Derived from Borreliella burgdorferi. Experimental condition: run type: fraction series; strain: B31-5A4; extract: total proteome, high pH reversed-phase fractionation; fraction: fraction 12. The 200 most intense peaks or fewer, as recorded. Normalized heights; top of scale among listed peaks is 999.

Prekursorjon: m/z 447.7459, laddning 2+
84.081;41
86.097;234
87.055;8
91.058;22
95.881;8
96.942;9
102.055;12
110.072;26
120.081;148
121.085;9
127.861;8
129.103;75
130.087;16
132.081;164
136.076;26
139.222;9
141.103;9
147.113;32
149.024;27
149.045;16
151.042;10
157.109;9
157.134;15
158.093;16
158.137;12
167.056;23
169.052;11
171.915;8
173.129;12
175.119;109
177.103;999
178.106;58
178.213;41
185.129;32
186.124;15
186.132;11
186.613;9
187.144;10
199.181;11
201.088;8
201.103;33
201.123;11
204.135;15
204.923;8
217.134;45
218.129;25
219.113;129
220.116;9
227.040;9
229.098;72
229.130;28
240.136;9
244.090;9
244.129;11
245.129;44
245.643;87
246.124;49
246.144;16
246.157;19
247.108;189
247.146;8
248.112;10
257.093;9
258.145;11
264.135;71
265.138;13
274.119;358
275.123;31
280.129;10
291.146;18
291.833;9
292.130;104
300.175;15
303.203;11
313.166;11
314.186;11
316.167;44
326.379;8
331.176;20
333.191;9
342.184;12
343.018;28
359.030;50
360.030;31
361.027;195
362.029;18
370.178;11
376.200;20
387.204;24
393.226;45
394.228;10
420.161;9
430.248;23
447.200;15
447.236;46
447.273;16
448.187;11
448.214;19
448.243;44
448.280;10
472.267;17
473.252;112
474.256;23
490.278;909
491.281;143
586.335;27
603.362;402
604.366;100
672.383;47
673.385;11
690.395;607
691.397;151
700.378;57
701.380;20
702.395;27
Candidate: FGSLW[Oxidation]LR - about even, 55%; FGSW[Oxidation]LLR - less likely, 20%
Measured neutral mass: 893.477 Da
Peak labels under the best match:
imm L/I: 86.10
imm F: 120.08
imm F iso1: 121.09
y1-H2O: 157.11
y1-NH3: 158.09
int SL-CO: 173.13
y1: 175.12
a2: 177.10
a2 iso1: 178.11
int SL: 201.12
int GSL-H2O: 240.14
int GSL: 258.15
a3: 264.14
a3 iso1: 265.14
b3-H2O: 274.12
b3-H2O iso1: 275.12
b3: 292.13
int LW[Oxidation]: 316.17
b4-H2O: 387.20
y3-H2O: 472.27
y3-NH3: 473.25
y3-NH3 iso1: 474.26
y3: 490.28
y3 iso1: 491.28
y4-NH3: 586.34
y4: 603.36
y4 iso1: 604.37
y5-H2O: 672.38
y5-H2O iso1: 673.39
y5: 690.40
y5 iso1: 691.40